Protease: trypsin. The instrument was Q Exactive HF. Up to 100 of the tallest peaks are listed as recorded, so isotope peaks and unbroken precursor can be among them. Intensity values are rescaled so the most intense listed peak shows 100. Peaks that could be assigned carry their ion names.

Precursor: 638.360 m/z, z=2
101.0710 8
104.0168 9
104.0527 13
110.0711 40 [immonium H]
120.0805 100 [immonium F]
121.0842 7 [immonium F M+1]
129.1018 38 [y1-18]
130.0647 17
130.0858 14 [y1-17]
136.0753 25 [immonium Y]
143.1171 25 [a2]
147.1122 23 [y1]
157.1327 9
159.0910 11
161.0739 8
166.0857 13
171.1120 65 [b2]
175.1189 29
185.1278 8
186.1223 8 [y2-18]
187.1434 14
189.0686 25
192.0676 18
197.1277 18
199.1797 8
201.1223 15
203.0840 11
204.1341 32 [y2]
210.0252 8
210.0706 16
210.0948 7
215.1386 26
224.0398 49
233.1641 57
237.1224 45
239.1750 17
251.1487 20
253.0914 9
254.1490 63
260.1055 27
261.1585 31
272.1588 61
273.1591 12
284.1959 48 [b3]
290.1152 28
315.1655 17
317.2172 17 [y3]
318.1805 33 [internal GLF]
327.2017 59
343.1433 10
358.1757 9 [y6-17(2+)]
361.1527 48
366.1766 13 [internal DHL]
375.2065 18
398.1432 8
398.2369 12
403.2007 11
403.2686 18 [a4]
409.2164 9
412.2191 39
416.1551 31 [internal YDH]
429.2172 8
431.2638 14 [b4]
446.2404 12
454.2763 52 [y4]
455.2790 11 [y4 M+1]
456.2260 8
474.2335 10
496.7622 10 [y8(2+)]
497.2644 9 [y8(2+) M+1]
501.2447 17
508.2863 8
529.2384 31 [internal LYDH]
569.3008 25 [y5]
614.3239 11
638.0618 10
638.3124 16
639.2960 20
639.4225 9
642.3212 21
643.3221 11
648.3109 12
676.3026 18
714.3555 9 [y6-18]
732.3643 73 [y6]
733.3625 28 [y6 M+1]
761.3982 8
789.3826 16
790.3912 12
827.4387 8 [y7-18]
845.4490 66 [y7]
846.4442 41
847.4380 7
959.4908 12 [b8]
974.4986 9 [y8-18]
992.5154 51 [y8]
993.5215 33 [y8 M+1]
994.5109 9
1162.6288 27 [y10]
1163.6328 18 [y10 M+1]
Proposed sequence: IGLFLYDHLGK
Probability: 99%
Mods: none; Elemental formula: C62H94N14O15; Calculated monoisotopic mass: 1274.7023 Da; Backbone bonds with an ion: 10 of 10; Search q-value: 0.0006; Measured neutral mass: 1274.705 Da; Order taken from the database: none